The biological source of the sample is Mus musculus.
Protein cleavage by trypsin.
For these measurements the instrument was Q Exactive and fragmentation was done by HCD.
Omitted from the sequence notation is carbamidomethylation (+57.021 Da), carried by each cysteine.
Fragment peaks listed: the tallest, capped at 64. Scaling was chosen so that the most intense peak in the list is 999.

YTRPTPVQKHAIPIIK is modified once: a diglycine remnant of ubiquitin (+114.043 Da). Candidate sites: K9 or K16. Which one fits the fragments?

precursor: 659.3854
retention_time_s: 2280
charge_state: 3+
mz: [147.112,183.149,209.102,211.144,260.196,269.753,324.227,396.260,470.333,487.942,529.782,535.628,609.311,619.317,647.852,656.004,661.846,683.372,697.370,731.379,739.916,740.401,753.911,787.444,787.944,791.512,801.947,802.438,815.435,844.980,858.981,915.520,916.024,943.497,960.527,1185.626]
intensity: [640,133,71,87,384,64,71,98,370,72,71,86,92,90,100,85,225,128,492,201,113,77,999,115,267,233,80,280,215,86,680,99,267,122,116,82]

K9 carries the modification: YTRPTPVQK[GG]HAIPIIK. The observation of y1 at 147.112, b12 2+ at 753.911 and b14 2+ at 858.981 is consistent with K9 and inconsistent with K16.

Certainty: secure
Matched peaks: y1 at 147.112, int. IP-CO at 183.149, int. HA at 209.102, int. IP at 211.144, y2 at 260.196, int. IPI at 324.227, y7 2+ at 396.260, y4 at 470.333, b5 at 619.317, b10 2+ at 661.846, b11 2+ at 697.370, b12 2+ at 753.911, a7 at 787.444, y7 at 791.512, b13 2+ at 802.438, b7 at 815.435, b14 2+ at 858.981, b15 2+ at 915.520, b8 at 943.497, b9 at 1185.626